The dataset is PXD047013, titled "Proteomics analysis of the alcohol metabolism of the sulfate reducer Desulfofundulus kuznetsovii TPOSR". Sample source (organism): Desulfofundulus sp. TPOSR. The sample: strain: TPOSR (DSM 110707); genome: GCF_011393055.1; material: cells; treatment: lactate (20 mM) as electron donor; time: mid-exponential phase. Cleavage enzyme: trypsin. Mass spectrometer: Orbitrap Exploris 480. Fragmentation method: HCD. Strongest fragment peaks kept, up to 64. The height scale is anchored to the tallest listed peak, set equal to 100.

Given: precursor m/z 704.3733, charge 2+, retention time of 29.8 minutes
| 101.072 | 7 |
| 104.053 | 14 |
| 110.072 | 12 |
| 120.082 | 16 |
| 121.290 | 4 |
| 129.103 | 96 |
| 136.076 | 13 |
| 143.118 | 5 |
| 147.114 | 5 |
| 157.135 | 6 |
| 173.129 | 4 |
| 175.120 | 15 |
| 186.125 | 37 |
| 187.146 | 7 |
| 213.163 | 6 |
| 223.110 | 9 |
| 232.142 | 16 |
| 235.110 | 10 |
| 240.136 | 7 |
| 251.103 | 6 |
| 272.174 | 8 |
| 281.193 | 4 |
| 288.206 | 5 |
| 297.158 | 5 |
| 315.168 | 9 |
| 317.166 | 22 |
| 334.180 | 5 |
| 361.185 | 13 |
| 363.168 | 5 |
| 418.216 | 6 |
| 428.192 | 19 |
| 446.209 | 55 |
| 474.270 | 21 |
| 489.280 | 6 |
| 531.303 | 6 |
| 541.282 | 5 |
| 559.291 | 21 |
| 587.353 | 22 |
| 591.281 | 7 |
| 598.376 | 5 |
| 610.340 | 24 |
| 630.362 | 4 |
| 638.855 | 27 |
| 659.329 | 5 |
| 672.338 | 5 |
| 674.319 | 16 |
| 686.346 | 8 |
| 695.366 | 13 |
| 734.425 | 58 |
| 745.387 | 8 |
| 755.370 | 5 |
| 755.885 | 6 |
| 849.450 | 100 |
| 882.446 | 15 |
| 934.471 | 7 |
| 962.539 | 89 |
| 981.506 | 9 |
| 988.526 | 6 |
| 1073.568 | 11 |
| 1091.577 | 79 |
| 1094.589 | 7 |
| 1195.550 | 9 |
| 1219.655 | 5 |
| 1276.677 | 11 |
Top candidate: MGKEIDFIIEGR (firm, 99%)
Calculated monoisotopic mass: 1406.7228 Da
Intensity explained: 68%
Bond coverage: 11 of 11
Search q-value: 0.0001
Precursor neutral mass: 1406.732 Da
Stretches of unproven order: none
Fragment assignments:
| 101.072 | 7 | "?"
| 104.053 | 14 | "imm M"
| 110.072 | 12 | "?"
| 120.082 | 16 | "imm F"
| 121.290 | 4 | "?"
| 129.103 | 96 | "?"
| 136.076 | 13 | "?"
| 143.118 | 5 | "?"
| 147.114 | 5 | "?"
| 157.135 | 6 | "?"
| 173.129 | 4 | "?"
| 175.120 | 15 | "y1"
| 186.125 | 37 | "int(GK)"
| 187.146 | 7 | "?"
| 213.163 | 6 | "?"
| 223.110 | 9 | "?"
| 232.142 | 16 | "y2"
| 235.110 | 10 | "?"
| 240.136 | 7 | "?"
| 251.103 | 6 | "?"
| 272.174 | 8 | "?"
| 281.193 | 4 | "?"
| 288.206 | 5 | "?"
| 297.158 | 5 | "int(GKE-H2O)"
| 315.168 | 9 | "int(GKE)"
| 317.166 | 22 | "b3"
| 334.180 | 5 | "?"
| 361.185 | 13 | "y3"
| 363.168 | 5 | "?"
| 418.216 | 6 | "a4"
| 428.192 | 19 | "b4-H2O"
| 446.209 | 55 | "b4"
| 474.270 | 21 | "y4"
| 489.280 | 6 | "?"
| 531.303 | 6 | "?"
| 541.282 | 5 | "b5-H2O"
| 559.291 | 21 | "b5"
| 587.353 | 22 | "y5"
| 591.281 | 7 | "?"
| 598.376 | 5 | "?"
| 610.340 | 24 | "y10++"
| 630.362 | 4 | "?"
| 638.855 | 27 | "y11++"
| 659.329 | 5 | "?"
| 672.338 | 5 | "?"
| 674.319 | 16 | "b6"
| 686.346 | 8 | "?"
| 695.366 | 13 | "p-H2O++"
| 734.425 | 58 | "y6"
| 745.387 | 8 | "?"
| 755.370 | 5 | "?"
| 755.885 | 6 | "?"
| 849.450 | 100 | "y7"
| 882.446 | 15 | "?"
| 934.471 | 7 | "b8"
| 962.539 | 89 | "y8"
| 981.506 | 9 | "?"
| 988.526 | 6 | "?"
| 1073.568 | 11 | "y9-H2O"
| 1091.577 | 79 | "y9"
| 1094.589 | 7 | "?"
| 1195.550 | 9 | "?"
| 1219.655 | 5 | "?"
| 1276.677 | 11 | "y11"